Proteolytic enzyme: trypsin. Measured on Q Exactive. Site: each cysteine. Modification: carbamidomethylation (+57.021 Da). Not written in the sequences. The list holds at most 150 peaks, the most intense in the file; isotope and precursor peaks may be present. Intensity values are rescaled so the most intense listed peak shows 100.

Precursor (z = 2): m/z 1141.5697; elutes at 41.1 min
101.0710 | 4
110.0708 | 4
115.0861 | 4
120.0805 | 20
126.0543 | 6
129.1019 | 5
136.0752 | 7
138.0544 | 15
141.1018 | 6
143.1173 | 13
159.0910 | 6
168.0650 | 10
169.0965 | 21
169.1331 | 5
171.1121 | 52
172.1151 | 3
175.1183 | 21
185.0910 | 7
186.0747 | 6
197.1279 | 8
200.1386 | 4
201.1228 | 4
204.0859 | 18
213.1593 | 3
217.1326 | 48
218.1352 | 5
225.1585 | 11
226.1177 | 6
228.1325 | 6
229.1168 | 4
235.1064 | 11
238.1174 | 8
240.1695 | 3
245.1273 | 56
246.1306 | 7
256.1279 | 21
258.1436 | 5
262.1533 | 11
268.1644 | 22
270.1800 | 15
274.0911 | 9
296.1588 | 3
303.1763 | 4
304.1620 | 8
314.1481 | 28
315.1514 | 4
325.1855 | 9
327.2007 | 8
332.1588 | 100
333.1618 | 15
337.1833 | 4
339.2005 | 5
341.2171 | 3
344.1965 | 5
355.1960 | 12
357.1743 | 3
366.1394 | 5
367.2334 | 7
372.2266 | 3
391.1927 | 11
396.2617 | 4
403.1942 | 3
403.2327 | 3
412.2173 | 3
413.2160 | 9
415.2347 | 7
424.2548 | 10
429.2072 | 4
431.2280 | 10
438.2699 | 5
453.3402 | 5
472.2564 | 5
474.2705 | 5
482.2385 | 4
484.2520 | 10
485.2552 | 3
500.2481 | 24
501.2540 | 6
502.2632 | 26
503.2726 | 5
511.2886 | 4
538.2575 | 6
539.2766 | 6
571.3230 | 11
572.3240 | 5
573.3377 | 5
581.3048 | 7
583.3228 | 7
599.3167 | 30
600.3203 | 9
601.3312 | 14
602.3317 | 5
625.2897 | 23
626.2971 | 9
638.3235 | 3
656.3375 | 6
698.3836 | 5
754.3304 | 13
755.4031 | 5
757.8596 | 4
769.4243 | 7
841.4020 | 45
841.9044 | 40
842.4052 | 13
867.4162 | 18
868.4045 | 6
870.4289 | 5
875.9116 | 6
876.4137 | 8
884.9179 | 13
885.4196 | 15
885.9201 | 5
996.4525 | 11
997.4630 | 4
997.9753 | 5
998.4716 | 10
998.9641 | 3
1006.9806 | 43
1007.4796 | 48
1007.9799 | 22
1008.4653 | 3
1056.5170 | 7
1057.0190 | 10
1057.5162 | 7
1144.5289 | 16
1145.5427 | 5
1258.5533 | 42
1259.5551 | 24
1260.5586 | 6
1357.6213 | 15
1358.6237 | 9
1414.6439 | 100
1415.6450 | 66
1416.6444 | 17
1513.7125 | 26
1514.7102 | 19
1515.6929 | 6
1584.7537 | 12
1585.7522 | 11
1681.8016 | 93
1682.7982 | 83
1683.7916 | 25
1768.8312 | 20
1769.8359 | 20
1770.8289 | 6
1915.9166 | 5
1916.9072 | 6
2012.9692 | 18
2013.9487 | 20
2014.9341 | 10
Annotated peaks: 120.08 is imm. F, 141.10 is internal PA-CO, 143.12 is a2+, 169.10 is internal PA, 169.13 is internal VP-CO, 171.11 is b2+, 172.12 is b2+ iso1, 175.12 is y1+, 185.09 is internal SP, 197.13 is internal VP, 217.13 is internal PF-CO, 218.14 is internal PF-CO iso1, 228.13 is internal AVG, 235.11 is internal FS, 238.12 is internal SPA-H2O, 245.13 is internal PF, 246.13 is internal PF iso1, 256.13 is internal SPA, 268.16 is internal AVP, 270.18 is b3+, 304.16 is y2+, 314.15 is internal PFS-H2O, 315.15 is internal PFS-H2O iso1, 325.19 is internal PAVG, 327.20 is internal AVGV, 332.16 is internal PFS, 333.16 is internal PFS iso1, 344.20 is internal VPF, 355.20 is internal SPAV, 367.23 is b4+, 391.19 is y3+, 403.19 is internal FSPA, 415.23 is internal AVPF, 424.25 is internal PAVGV, 431.23 is internal VPFS, 500.25 is internal PFSPA, 501.25 is internal PFSPA iso1, 538.26 is y4+, 539.28 is internal PAVGVD, 573.34 is a6+, 583.32 is b6-H2O+, 599.32 is internal PFSPAV, 600.32 is internal PFSPAV iso1, 601.33 is b6+, 602.33 is b6+ iso1, 625.29 is y5+, 626.30 is y5+ iso1, 698.38 is b7+, 754.33 is y6+, 769.42 is b8+, 841.40 is y15++, 841.90 is y15++ iso1, 842.41 is y15++ iso2, 867.42 is y7+, 875.91 is y16-H2O++, 876.41 is y16-NH3++, 884.92 is y16++, 885.42 is y16++ iso1, 885.92 is y16++ iso2, 996.45 is y8+, 997.46 is y8+ iso1, 998.47 is y18-NH3++, 1006.98 is y18++, 1007.48 is y18++ iso1, 1007.98 is y18++ iso2, 1056.52 is y19++, 1057.02 is y19++ iso1, 1057.52 is y19++ iso2, 1258.55 is y10+, 1259.56 is y10+ iso1, 1260.56 is y10+ iso2, 1357.62 is y11+, 1358.62 is y11+ iso1, 1414.64 is y12+, 1415.65 is y12+ iso1, 1416.64 is y12+ iso2, 1513.71 is y13+, 1514.71 is y13+ iso1, 1584.75 is y14+, 1585.75 is y14+ iso1, 1681.80 is y15+, 1682.80 is y15+ iso1, 1683.79 is y15+ iso2, 1768.83 is y16+, 1769.84 is y16+ iso1, 1770.83 is y16+ iso2, 1915.92 is y17+, 1916.91 is y17+ iso1, 2012.97 is y18+
Candidate: VAVPFSPAVGVDFELESFSER (99%)
Theoretical neutral mass: 2281.1267 Da
Mass error: -0.8 ppm
Matched intensity: 81%
Cleavages seen: 18 of 20
Stretches of unproven order: V1-A2, D12-F13